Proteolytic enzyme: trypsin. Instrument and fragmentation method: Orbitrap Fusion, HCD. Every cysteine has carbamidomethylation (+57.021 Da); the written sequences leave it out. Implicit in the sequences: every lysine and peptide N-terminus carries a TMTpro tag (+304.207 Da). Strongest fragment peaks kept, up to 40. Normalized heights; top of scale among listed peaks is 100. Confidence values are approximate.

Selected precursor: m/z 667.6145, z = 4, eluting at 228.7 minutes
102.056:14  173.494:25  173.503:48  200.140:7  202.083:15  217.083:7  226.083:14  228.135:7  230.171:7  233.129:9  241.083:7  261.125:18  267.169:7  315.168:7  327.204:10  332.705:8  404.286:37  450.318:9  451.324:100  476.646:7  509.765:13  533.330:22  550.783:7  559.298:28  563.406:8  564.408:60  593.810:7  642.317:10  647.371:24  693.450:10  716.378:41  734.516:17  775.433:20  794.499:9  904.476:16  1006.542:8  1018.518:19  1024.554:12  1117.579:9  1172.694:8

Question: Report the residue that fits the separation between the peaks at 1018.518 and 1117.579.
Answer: Measured gap 99.061 versus residue mass 99.068: a match to valine (V).

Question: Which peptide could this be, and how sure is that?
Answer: VENQENVSNLVIDDTELK
Probability correct: 0.99

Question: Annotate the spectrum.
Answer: {"imm(E)": 102.056, "NL-CO internal": 200.140, "SN internal": 202.083, "DT internal": 217.083, "NL internal": 228.135, "SNL internal": 315.168, "NLV internal": 327.204, "b1": 404.286, "y1": 451.324, "b2": 533.330, "y2": 564.408, "b3": 647.371, "y3": 693.450, "b4": 775.433, "y4": 794.499, "b5": 904.476, "y6-H2O": 1006.542, "b6": 1018.518, "y6": 1024.554, "b7": 1117.579}

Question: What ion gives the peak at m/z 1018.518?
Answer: That peak, m/z 1018.518, is b6: the first 6 residues (VENQEN), charge 1+.

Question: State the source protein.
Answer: Adenylyl cyclase-associated protein 1 (Cap1, P40124), residues 330 to 347.

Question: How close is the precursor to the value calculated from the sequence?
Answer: Against the calculated m/z of 667.6138, the error is +1.1 ppm.

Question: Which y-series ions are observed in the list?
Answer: y1, y2, y3, y4 and y6.